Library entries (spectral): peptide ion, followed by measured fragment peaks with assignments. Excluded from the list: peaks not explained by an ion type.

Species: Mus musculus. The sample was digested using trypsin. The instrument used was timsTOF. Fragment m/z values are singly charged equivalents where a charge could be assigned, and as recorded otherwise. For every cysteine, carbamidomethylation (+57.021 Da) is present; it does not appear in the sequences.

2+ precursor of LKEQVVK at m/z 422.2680
72.082	24	V immonium
84.045	5	E-H2O immonium
84.081	30	K-NH3 immonium
86.097	58	L/I immonium
101.071	3	Q immonium
101.108	1	K immonium
102.055	3	E immonium
129.102	100	y1-H2O
130.087	14	y1-NH3
147.113	22	y1
225.160	2	b2-NH3
240.099	2	int EQ-H2O
242.186	4	b2
246.181	6	y2
258.109	5	int EQ
339.166	5	int EQV-H2O
345.250	3	y3
357.179	5	int EQV
473.310	3	y4
485.273	1	int KEQV
584.341	6	y5-H2O
598.358	2	b5
602.352	26	y5
713.420	6	y6-NH3
730.446	23	y6
843.532	8	p
Posterior probability: 99%